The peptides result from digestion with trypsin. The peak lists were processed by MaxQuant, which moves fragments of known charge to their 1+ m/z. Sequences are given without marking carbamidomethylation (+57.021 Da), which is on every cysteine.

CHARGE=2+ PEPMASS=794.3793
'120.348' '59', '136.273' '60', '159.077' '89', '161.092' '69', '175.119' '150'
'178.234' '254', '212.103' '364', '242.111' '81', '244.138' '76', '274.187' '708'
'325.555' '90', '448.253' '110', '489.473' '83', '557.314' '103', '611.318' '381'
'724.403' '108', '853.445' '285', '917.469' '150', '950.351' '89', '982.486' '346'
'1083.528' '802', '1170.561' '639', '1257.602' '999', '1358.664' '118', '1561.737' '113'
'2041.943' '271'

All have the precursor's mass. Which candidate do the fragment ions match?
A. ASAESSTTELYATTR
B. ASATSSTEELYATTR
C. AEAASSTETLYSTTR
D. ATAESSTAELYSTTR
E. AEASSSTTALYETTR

Choice B (ASATSSTEELYATTR). Count of matched b and y ions: 7 for A, 11 for B, 1 for C, 1 for D and 2 for E.

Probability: 99%
Fragment annotation:
- 159.077: b2
- 175.119: y1
- 212.103: b3-H2O
- 448.253: y4
- 611.318: y5
- 724.403: y6
- 853.445: y7
- 982.486: y8
- 1083.528: y9
- 1170.561: y10
- 1257.602: y11
- 1358.664: y12